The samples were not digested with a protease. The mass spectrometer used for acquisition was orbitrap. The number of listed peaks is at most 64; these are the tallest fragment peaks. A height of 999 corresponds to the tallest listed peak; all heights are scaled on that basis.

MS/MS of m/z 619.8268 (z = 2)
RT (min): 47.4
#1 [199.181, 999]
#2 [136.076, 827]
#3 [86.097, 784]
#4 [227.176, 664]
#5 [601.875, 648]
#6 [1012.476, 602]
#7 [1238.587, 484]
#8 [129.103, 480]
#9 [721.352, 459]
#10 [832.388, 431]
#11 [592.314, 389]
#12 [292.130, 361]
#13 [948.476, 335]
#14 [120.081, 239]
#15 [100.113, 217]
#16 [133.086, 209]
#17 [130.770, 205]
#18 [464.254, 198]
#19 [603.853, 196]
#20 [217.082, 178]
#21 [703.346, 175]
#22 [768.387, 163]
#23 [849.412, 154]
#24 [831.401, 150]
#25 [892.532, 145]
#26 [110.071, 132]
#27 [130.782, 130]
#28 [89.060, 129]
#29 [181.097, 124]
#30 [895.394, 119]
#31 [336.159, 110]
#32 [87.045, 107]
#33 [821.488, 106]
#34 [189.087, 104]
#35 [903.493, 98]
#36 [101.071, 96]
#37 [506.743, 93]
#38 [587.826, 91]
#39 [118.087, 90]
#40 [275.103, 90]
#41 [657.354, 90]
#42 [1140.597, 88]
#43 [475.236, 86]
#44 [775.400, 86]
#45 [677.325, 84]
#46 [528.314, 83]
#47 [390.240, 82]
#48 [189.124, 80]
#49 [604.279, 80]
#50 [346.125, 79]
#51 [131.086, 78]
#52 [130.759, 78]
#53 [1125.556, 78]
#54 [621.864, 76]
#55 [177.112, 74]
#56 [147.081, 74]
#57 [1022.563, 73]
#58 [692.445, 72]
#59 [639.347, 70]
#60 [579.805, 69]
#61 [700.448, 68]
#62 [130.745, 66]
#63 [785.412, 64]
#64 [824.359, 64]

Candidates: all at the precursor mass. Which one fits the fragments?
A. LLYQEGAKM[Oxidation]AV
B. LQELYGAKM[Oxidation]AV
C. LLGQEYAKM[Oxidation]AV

A
b and y ions matched to peaks: 14 for A, 8 for B and 10 for C.

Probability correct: 99%
Ion assignments: 199.181 -> a2; 136.076 -> imm. Y; 86.097 -> imm. L/I; 227.176 -> b2; 1012.476 -> y9; 721.352 -> y7; 832.388 -> y8-NH3; 592.314 -> y6; 292.130 -> internal-YQ; 948.476 -> y9-CH4SO; 464.254 -> y4; 703.346 -> y7-H2O; 849.412 -> y8; 831.401 -> y8-H2O; 336.159 -> y3; 903.493 -> b8; 101.071 -> imm. Q; 506.743 -> y9++; 587.826 -> precursor-CH4SO++; 118.087 -> y1; 657.354 -> y7-CH4SO; 775.400 -> b7; 528.314 -> y6-CH4SO; 390.240 -> b3; 189.124 -> y2; 1125.556 -> y10; 785.412 -> y8-CH4SO